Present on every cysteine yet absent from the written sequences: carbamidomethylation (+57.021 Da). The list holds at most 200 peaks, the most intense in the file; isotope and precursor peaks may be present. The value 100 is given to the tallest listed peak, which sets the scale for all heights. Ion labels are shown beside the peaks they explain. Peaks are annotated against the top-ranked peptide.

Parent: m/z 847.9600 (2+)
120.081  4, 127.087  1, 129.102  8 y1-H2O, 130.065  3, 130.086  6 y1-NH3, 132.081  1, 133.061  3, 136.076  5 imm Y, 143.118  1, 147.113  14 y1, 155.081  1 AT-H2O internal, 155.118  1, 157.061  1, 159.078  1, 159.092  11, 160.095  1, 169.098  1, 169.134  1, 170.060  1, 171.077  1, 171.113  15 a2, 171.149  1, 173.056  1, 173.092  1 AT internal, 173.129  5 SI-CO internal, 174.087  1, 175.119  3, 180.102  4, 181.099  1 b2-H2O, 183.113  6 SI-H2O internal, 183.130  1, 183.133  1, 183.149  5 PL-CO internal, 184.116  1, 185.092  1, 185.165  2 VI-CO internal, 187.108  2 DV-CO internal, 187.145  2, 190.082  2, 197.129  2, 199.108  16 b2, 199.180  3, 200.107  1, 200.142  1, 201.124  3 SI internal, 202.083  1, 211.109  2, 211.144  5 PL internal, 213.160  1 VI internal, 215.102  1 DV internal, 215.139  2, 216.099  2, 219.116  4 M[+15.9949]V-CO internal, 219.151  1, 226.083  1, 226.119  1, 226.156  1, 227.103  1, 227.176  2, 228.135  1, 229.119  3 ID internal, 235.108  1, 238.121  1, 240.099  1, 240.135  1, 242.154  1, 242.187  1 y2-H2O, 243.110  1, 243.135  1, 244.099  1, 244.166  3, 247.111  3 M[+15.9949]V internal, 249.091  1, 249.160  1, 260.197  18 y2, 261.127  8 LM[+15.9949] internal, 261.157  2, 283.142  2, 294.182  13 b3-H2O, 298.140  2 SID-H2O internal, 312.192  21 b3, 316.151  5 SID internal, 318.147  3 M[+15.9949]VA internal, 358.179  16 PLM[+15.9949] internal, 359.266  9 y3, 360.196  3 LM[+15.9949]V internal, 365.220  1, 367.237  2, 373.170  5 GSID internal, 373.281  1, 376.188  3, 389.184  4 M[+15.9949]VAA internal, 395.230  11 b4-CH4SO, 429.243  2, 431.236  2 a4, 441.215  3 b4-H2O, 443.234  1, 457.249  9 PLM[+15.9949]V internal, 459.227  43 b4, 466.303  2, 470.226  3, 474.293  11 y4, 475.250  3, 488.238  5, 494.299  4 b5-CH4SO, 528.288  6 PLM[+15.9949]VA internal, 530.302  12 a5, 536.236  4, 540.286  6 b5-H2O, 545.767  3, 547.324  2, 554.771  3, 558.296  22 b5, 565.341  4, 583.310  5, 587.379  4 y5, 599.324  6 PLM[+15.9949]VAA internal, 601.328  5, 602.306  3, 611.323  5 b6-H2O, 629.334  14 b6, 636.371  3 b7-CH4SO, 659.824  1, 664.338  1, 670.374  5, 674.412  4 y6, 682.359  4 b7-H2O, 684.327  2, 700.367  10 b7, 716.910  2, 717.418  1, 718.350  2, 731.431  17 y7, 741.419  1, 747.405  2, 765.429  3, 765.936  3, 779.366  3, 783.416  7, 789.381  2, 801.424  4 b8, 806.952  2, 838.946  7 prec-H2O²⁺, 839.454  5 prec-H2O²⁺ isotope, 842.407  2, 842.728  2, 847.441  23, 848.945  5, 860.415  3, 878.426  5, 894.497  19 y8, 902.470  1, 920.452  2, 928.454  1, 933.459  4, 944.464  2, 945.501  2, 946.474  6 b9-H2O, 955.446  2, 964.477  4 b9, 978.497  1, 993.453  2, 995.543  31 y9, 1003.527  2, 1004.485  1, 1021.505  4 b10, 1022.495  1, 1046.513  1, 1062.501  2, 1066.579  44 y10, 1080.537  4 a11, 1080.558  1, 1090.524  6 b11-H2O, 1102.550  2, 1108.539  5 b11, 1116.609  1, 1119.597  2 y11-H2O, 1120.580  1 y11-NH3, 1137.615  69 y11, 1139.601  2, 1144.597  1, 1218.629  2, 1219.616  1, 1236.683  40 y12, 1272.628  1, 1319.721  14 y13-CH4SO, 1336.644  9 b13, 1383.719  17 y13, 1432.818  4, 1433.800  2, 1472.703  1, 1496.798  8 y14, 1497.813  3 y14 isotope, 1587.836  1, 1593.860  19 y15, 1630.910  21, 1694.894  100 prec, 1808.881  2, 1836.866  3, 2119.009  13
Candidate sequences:
  TPLM[+15.9949]VAATYGSIDVIK (probable, 90%)
PTMs: oxidation on M4; Formula: C76H127N17O24S; Monoisotopic mass: 1693.8961 Da; Error: +5.5 ppm; Bonds covered: 15 of 15; Measured neutral mass: 1693.905 Da; Order taken from the database: none

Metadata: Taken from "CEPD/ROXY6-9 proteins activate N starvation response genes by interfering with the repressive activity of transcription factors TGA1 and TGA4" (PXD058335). The biological material was derived from Arabidopsis thaliana. The sample: strain: Col-0; material: root; treatment: biotin 150 µM, 1 h; extract: streptavidin pull-down of biotinylated proteins. The digesting enzyme was trypsin. Measurements were performed with Q Exactive HF as the instrument. Fragment peaks have been charge-reduced to 1+ wherever their charge could be determined.